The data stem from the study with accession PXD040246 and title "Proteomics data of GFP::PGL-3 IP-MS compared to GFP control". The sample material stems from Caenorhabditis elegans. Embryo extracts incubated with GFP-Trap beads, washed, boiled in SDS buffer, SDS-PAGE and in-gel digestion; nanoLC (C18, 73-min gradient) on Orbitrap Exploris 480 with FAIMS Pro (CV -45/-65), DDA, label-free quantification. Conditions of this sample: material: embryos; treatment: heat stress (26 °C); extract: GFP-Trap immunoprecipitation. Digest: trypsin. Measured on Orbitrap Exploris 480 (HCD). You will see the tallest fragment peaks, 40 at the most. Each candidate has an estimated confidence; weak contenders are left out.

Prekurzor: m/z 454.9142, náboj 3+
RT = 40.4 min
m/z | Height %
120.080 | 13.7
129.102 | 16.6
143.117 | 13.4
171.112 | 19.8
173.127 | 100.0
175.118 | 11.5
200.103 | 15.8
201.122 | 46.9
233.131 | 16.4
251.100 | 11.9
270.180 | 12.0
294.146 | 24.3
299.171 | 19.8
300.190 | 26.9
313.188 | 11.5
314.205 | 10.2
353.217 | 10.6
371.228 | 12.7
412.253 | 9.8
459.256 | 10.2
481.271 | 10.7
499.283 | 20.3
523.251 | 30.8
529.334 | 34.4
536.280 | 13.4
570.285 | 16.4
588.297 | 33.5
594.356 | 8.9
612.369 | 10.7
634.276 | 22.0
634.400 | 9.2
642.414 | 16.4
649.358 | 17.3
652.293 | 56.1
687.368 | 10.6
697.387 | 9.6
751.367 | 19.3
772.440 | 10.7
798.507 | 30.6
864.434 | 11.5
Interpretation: SLVAQLVETQM(ox)K (99%)
Elemental formula: C58H103N15O20S
Bonds covered: 8 of 11
Source protein: SWI/SNF complex subunit SMARCC2 (swsn-1, H8ESF3)
Protein's organism: Caenorhabditis elegans
Neutral mass: 1361.721 Da
Residues the ladder does not order: S1-L2, T9-Q10, M11-K12
Interpreted peaks: 129.102 y(1)-H2O, 143.117 int. VA-CO, 171.112 int. VA, 173.127 a(2), 200.103 int. AQ, 201.122 b(2), 294.146 y(2), 299.171 int. VAQ, 300.190 b(3), 313.188 int. AQL, 353.217 b(4)-H2O, 371.228 b(4), 412.253 int. LVAQ, 459.256 y(4)-CH4SO, 481.271 b(5)-H2O, 499.283 b(5), 523.251 y(4), 588.297 y(5)-CH4SO, 594.356 b(6)-H2O, 612.369 b(6), 652.293 y(5), 687.368 y(6)-CH4SO, 751.367 y(6)